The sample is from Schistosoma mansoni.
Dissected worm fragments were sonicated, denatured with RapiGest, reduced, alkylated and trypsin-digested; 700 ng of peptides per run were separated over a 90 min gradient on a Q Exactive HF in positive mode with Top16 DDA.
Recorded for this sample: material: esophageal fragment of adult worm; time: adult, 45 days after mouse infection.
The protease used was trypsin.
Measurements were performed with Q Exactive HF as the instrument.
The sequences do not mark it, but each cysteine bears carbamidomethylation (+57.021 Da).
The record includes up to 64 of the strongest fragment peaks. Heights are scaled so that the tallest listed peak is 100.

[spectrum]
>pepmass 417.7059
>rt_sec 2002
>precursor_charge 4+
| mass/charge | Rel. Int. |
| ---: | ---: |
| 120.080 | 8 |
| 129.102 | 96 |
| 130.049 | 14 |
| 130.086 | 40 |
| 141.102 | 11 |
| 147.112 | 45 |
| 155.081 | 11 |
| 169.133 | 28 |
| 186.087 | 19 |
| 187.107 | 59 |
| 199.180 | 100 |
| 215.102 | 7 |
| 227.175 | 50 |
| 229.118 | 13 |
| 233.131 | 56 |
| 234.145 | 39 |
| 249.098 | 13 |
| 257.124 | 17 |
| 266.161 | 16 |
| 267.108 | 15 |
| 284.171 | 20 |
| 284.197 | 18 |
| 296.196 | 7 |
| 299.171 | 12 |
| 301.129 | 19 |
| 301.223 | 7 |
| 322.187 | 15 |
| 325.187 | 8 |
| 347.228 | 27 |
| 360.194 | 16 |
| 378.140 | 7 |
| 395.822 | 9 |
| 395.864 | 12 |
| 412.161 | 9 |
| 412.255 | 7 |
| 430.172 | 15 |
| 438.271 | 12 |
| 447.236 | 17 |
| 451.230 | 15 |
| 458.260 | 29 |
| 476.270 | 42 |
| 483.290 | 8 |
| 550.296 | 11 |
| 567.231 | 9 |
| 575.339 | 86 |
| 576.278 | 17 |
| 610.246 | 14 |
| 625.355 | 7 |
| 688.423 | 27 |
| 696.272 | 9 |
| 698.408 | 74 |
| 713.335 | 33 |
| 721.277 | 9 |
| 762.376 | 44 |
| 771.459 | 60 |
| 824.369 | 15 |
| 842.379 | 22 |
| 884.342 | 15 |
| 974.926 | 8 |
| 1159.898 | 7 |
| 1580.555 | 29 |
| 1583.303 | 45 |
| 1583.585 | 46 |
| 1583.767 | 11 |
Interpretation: LIGQAEDVEHEYHK
Confidence in the match: 99%
Mods: none | Molecular formula: C73H110N20O25 | Calculated mass: 1666.7951 Da | Explained intensity: 36% | Backbone bonds with an ion: 10 of 13 | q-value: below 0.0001 | Residues whose order the peaks leave open: E6-V8
Explained peaks:
a2: 199.180
y1-H2O: 129.102
b2: 227.175
y1: 147.112
y1-NH3: 130.086
y5: 713.335
y6: 842.379
y2: 284.171
b3: 284.197
int GQA: 257.124
y3: 447.236
y4: 576.278
y2-H2O: 266.161
int HEY: 430.172
y6-H2O: 824.369
int IGQ: 299.171
int HEYH: 567.231
int HEY-H2O: 412.161
b5: 483.290
b4: 412.255
Another precursor seems to contribute: M[+15.9949]LVELSK, 2+, precursor 418.23. Ions: y2 234.145, y3 347.228, b3 360.194, y4 476.270, y5 575.339, y6 688.423